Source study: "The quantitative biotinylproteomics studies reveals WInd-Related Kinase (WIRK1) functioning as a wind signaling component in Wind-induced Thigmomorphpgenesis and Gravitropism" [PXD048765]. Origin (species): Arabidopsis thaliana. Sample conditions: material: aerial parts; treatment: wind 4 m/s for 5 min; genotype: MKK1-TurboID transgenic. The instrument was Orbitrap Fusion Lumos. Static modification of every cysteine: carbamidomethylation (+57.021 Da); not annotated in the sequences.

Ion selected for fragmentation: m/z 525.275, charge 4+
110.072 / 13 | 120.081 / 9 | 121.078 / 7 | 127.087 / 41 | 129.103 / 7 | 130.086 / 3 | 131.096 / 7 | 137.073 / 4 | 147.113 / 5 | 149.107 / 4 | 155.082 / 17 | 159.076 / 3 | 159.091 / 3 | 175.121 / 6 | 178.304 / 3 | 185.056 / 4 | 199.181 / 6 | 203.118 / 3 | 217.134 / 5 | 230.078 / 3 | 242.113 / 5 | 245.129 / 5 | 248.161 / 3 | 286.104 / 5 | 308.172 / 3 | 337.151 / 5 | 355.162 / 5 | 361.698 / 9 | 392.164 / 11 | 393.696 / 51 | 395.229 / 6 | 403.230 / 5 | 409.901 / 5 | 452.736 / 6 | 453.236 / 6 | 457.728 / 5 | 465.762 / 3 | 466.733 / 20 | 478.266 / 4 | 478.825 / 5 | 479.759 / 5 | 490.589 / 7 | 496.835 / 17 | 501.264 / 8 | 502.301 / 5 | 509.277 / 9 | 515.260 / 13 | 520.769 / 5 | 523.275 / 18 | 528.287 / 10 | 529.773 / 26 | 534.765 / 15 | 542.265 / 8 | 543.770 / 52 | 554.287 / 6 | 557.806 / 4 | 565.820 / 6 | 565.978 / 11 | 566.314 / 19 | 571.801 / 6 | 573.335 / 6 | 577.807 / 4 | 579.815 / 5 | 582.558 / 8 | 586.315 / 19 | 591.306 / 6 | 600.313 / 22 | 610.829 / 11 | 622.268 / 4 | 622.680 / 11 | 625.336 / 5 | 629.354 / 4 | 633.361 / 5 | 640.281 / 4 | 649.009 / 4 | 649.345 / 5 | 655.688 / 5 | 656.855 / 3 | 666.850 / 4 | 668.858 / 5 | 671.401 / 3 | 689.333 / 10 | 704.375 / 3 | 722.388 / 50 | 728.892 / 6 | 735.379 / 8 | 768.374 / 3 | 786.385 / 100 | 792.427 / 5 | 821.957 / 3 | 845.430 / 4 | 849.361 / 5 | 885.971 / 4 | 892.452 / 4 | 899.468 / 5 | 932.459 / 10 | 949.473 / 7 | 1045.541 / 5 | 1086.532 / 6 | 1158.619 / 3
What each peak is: y(1) 147.11, y(2) 248.16, y(3) 395.23, y(4) 542.27, y(5) 689.33, y(6) 786.39, y(6)^2 393.70, y(7) 899.47, y(12)^2 728.89, b(2) 155.08, b(3) 242.11, b(9) 892.45, b(10) 949.47, b(11) 1086.53, b(11)^2 543.77, b(12)^2 600.31, b(13)^2 656.86, y(1)-H2O 129.10, y(1)-NH3 130.09, y(4)-CH4SO 478.27, y(5)-CH4SO 625.34, y(6)-CH4SO 722.39, y(6)-H2O 768.37, y(6)-CH4SO^2 361.70, b(2)-H2O 137.07, b(11)-H2O^2 534.77, b(12)-H2O^2 591.31, a(2) 127.09, precursor-CH4SO^4 509.28, precursor-H2O^4 520.77, PF-CO internal 217.13, PF internal 245.13, HLG internal 308.17, PFM(+15.99) internal 392.16, PFM(+15.99)FT internal 640.28, imm. H 110.07, imm. F 120.08
Candidate: GPSSEALHLGHLIPFM(+15.99)FTK
Match probability: 99%
Molecular formula: C97H148N24O26S | Intensity explained: 54% | Cleavages seen: 13 of 18 | Source protein: Tryptophan--tRNA ligase, cytoplasmic (At3g04600, Q9SR15) | Protein positions: 96-114 | Species: Arabidopsis thaliana